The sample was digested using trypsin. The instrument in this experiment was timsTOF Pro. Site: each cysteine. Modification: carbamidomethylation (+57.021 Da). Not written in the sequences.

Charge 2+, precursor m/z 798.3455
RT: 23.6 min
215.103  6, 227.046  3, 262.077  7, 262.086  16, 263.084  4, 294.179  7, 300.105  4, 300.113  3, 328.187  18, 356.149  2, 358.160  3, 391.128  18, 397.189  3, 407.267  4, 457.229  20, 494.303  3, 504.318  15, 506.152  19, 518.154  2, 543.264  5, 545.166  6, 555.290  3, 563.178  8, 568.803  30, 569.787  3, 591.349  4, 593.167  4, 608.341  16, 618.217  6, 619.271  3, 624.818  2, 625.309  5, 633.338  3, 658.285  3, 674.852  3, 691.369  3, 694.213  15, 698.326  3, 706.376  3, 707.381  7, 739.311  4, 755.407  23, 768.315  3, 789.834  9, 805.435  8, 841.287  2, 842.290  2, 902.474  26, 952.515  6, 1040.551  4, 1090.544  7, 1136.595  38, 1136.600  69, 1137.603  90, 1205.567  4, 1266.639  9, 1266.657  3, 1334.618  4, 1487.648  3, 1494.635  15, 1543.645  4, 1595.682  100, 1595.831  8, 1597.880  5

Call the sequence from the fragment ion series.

The precursor's neutral mass is 1594.676 Da, given m/z 798.3455 and charge 2+.

y series, read from the C-terminus, beginning at water plus a proton (19.018):
y2 294.179: +275.161 = possibly F + K
y3 407.267: +113.088 = L/I
y4 494.303: +87.036 = S
y5 608.341: +114.038 = N
y6 755.407: +147.066 = F
y7 902.474: +147.067 = F
y9 1090.544: +188.070 = possibly G + M, or S + T
y10 1205.567: +115.023 = D
y11 1334.618: +129.051 = E
y12 1494.635: +160.017 = C(+57.02)
Final y -> MH+: 101.05 = T

From the N-terminus, the b series, with one proton (1.007) as its origin:
b2 262.086: +261.079 = possibly C(+57.02) + T, or M(+15.99) + N
b3 391.128: +129.042 = E
b4 506.152: +115.024 = D
b5 563.178: +57.026 = G
b6 694.213: +131.035 = M
b7 841.287: +147.074 = F

The steps fix TCEDGMFFNSL(275.161 Da), where a mass stands for residues that they leave open. I and L are not distinguished.

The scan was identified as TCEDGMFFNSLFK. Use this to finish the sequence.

FK weighs 275.163, for the gap of 275.161.
Total: 1594.680 Da calculated, 1594.676 Da from the precursor.

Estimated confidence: secure, 99%
Labelled peaks: 262.086 -> b2, 294.179 -> y2, 391.128 -> b3, 407.267 -> y3, 494.303 -> y4, 506.152 -> b4, 545.166 -> b5-H2O, 563.178 -> b5, 608.341 -> y5, 694.213 -> b6, 739.311 -> y12-NH3 2+, 755.407 -> y6, 789.834 -> prec-NH3 2+, 841.287 -> b7, 842.290 -> b7 isotope, 902.474 -> y7, 1090.544 -> y9, 1205.567 -> y10, 1334.618 -> y11, 1494.635 -> y12, 1595.682 -> prec